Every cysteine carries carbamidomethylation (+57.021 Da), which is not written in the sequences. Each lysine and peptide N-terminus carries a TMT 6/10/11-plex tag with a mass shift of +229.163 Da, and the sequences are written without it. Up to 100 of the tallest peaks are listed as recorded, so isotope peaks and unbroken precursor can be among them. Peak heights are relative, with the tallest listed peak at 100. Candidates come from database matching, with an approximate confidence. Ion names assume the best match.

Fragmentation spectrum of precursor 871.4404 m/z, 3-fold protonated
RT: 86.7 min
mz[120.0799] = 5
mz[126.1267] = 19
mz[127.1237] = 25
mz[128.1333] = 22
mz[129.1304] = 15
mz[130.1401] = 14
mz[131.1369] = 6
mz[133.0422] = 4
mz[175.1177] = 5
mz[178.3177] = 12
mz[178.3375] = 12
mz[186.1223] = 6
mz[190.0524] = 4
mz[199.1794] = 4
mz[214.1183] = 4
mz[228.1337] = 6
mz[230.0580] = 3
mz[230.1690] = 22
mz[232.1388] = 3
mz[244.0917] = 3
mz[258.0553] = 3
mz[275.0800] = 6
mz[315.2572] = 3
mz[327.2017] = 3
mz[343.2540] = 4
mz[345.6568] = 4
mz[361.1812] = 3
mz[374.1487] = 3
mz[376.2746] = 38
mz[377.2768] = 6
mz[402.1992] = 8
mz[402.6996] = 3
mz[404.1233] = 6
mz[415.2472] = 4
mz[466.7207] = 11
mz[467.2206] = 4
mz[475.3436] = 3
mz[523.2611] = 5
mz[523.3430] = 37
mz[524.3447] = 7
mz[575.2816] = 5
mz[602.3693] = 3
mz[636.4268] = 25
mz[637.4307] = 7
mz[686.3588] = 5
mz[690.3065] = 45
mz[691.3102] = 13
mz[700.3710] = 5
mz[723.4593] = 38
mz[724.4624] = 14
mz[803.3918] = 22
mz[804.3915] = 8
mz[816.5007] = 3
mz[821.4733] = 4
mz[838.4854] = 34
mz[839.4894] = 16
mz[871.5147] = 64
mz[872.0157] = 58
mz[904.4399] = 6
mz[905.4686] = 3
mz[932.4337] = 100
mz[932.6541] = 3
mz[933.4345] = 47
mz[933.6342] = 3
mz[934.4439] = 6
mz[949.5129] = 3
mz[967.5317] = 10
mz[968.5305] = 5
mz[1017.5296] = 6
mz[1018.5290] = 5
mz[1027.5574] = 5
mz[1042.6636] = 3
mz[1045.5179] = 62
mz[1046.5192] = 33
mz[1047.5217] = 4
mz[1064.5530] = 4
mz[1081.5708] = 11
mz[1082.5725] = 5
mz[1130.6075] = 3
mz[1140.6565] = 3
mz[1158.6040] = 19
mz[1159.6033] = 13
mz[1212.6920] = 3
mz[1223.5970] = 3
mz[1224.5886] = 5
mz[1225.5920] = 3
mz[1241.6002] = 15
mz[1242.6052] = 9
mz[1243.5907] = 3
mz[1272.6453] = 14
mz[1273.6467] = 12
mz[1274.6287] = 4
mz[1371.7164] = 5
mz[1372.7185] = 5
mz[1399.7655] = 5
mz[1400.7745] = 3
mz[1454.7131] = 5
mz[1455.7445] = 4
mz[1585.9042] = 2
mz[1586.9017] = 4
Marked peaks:
| m/z | ion |
|---|---|
| 932.43 | b6 |
| 1045.52 | b7 |
| 933.43 | b6+i |
| 690.31 | b4 |
| 376.27 | y1 |
| 723.46 | y4 |
| 523.34 | y2 |
| 838.49 | y5 |
| 1046.52 | b7+i |
| 636.43 | y3 |
| 127.12 | reporter ion |
| 803.39 | b5 |
| 230.17 | intact tag |
| 128.13 | reporter ion |
| 126.13 | reporter ion |
| 1158.60 | b8 |
| 839.49 | y5+i |
| 129.13 | reporter ion |
| 1241.60 | y8 |
| 1272.65 | b9 |
| 130.14 | reporter ion |
| 724.46 | y4+i |
| 691.31 | b4+i |
| 1159.60 | b8+i |
| 1273.65 | b9+i |
| 1081.57 | y7 |
| 967.53 | y6 |
| 1242.61 | y8+i |
| 804.39 | b5+i |
| 524.34 | y2+i |
| 637.43 | y3+i |
| 404.12 | internal QCD |
| 275.08 | internal CN |
| 904.44 | a6 |
| 228.13 | internal IN |
| 1017.53 | a7 |
| 131.14 | reporter ion |
| 934.44 | b6+2i |
| 377.28 | y1+i |
| 186.12 | internal NV-28 |
| 120.08 | imm F |
| 1082.57 | y7+i |
| 968.53 | y6+i |
| 1371.72 | b10 |
| 575.28 | b3 |
| 1454.71 | y10 |
| 1372.72 | b10+i |
| 1018.53 | a7+i |
| 1047.52 | b7+2i |
| 133.04 | imm C(cam) |
| 415.25 | b2 |
| 1064.55 | y7-17 |
| 214.12 | internal NV |
| 1130.61 | a8 |
| 1223.60 | y8-18 |
| 327.20 | internal INV |
| 374.15 | internal NVC |
| 905.47 | y13^2 |
| 244.09 | internal NE |
| 949.51 | y6-18 |
Best match: GQCDLELINVCNEN[+0.9840]SLFK [99%]
Modified residues: deamidation on N14
Share of listed intensity explained: 76%
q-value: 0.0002
From protein: Clathrin heavy chain 1 (CLTC, Q00610)
Position in protein: 924-941
Taxon: Homo sapiens
Observed mass: 2611.299 Da
Residues the ladder does not order: G1-Q2

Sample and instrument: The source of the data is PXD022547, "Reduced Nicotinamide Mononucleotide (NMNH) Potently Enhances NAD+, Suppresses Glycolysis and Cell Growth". organism=Homo sapiens. Recorded for this sample: material: cultured cells. The peptides come from proteins digested with trypsin. How were the spectra acquired? On Orbitrap Fusion Lumos, using HCD.